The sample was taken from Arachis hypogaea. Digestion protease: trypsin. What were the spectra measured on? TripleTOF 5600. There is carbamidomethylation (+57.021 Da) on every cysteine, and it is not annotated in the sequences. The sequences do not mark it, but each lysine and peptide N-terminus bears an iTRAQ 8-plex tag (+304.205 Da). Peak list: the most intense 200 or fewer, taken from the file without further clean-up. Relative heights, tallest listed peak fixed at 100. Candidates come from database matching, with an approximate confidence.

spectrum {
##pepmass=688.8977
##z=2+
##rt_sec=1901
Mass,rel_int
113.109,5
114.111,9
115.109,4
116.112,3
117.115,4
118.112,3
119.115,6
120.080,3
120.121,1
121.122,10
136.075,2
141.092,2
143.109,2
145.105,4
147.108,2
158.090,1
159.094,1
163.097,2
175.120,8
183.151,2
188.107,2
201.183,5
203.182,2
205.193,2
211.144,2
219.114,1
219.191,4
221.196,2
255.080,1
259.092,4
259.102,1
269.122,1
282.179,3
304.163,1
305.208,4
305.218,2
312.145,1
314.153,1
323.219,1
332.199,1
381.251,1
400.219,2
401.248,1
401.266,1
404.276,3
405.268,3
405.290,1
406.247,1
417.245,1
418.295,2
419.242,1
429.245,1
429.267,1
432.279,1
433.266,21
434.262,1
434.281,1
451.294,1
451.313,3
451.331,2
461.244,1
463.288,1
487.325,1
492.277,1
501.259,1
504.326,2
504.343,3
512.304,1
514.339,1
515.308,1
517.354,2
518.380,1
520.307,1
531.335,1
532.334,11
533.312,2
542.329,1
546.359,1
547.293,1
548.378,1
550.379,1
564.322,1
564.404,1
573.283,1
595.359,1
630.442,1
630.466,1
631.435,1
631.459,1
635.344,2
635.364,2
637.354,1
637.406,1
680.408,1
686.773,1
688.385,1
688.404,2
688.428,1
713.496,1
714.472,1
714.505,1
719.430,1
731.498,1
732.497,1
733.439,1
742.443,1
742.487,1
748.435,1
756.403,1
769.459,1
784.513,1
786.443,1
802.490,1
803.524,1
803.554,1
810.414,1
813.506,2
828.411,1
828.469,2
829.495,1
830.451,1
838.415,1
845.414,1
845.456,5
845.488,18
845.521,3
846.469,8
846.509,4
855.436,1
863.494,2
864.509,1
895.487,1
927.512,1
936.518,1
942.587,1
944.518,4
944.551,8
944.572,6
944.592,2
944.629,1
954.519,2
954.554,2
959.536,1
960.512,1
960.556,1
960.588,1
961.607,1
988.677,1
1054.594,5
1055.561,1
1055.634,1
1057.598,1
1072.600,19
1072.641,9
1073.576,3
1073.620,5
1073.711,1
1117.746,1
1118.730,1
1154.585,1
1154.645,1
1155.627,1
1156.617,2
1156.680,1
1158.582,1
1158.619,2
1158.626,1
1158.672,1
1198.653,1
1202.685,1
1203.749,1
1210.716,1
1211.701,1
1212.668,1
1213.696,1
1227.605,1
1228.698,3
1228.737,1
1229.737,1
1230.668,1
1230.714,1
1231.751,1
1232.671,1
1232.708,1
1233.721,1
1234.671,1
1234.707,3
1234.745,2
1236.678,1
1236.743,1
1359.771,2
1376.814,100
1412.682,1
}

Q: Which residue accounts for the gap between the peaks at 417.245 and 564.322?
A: Observed difference: 147.077. Matching residue: phenylalanine (F). Residue mass: 147.068.

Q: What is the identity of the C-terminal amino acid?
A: Arginine, R.

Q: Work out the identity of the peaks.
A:
175.120,y1
304.163,y2
417.245,y3
564.322,y4
635.344,y5
748.435,y6
845.488,y7
944.551,y8
433.266,b1
532.334,b2
742.487,b4
813.506,b5
960.588,b6
1202.685,b8
158.090,y1-NH3
400.219,y3-NH3
547.293,y4-NH3
828.469,y7-NH3
927.512,y8-NH3
515.308,b2-NH3
1055.634,b7-H2O
405.268,a1
504.343,a2
680.408,parent-NH3²⁺
1376.814,parent
282.179,PIA internal
381.251,VPIA internal
429.245,PIAF internal
542.329,PIAFL internal
113.109,reporter
114.111,reporter
115.109,reporter
116.112,reporter
117.115,reporter
118.112,reporter
119.115,reporter
120.121,reporter
121.122,reporter

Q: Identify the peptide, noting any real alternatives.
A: QVPIAFLER (confidence 99%)

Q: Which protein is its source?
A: RNA helicase (Ahy_A01g000222, A0A445EJM2), residues 20 to 28 (other genes whose proteins hold it: 5).

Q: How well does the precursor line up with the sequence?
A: The calculated m/z comes out at 688.9138, for an error of -23.4 ppm.

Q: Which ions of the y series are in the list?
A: y1, y2, y3, y4, y5, y6, y7 and y8.

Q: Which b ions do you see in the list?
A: b1, b2, b4, b5, b6 and b8.